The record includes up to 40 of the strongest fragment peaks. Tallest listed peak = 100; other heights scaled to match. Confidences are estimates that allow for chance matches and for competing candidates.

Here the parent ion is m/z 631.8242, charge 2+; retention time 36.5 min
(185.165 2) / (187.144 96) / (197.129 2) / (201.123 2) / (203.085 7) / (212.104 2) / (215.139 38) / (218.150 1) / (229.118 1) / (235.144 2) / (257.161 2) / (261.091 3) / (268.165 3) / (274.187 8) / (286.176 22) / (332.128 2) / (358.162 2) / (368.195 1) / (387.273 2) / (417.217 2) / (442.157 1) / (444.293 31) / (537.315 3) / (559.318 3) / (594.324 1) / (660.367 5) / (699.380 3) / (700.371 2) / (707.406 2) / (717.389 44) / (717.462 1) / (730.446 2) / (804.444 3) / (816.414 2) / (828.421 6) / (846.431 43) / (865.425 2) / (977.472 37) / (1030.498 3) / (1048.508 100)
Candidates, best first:
- TIAMEGTDGLVR: secure
Modified residues: none
Chemical formula: C52H91N15O19S
Calculated mass: 1261.6336 Da
Precursor mass error: +0.2 ppm
Matched intensity: 93%
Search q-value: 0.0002
Neutral mass: 1261.634 Da
Stretches of unproven order: T1-I2, V11-R12
Fragment annotation: a2 187.144 | b2-H2O 197.129 | internal AM 203.085 | b2 215.139 | y2-NH3 257.161 | internal ME 261.091 | b3-H2O 268.165 | y2 274.187 | b3 286.176 | internal AME 332.128 | y3 387.273 | b4 417.217 | y4 444.293 | y5 559.318 | y6 660.367 | y7-H2O 699.380 | y7 717.389 | y8-H2O 828.421 | y8 846.431 | y9 977.472 | y10-H2O 1030.498 | y10 1048.508

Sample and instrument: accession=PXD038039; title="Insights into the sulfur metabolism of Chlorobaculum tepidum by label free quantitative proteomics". Taxon: Chlorobaculum tepidum TLS. Conditions of this sample: material: extracellular sulfur globules; time: 20 hours post incubation. The digestion used trypsin. Fragmentation | HCD.